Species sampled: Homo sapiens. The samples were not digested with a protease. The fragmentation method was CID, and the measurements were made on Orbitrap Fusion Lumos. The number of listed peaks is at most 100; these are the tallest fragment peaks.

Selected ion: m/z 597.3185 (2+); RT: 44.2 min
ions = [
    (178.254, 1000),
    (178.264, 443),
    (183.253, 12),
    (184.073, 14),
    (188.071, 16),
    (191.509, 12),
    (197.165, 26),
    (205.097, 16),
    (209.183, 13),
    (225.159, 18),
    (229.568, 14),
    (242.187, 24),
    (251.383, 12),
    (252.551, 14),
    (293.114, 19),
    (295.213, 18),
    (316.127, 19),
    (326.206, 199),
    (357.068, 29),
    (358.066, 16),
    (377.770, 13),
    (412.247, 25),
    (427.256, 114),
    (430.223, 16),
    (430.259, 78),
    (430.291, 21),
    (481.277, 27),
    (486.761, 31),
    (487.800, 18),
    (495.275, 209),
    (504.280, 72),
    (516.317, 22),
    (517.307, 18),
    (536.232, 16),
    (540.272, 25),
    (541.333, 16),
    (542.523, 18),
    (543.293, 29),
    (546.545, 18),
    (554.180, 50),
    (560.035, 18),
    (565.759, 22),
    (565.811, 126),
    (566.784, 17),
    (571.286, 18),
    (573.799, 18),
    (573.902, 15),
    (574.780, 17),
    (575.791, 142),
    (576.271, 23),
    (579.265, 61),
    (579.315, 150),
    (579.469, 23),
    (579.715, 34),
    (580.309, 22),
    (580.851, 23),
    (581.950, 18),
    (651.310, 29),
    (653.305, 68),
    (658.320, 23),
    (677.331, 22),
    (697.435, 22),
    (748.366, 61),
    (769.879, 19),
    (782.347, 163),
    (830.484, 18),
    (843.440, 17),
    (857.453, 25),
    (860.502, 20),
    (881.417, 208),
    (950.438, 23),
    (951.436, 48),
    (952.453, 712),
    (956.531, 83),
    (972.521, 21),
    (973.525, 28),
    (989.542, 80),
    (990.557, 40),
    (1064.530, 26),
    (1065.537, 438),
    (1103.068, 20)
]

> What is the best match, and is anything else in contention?
KLAVERYEW
Certainty: 0.99

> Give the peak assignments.
952.45 = y7, 1065.54 = y8, 495.28 = b8++, 881.42 = y6, 782.35 = y5, 989.54 = b8, 653.31 = y4, 486.76 = b8-NH3++, 242.19 = b2, 697.44 = b6, 972.52 = b8-NH3, 860.50 = b7, 316.13 = y2-H2O, 295.21 = b3-H2O, 225.16 = b2-NH3, 205.10 = y1, 541.33 = b5

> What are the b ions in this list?
b2, b5, b6, b7 and b8.

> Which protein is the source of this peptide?
Lysine-specific demethylase 6A (KDM6A, O15550), residues 1250 to 1258; number of other genes with the same peptide: 1.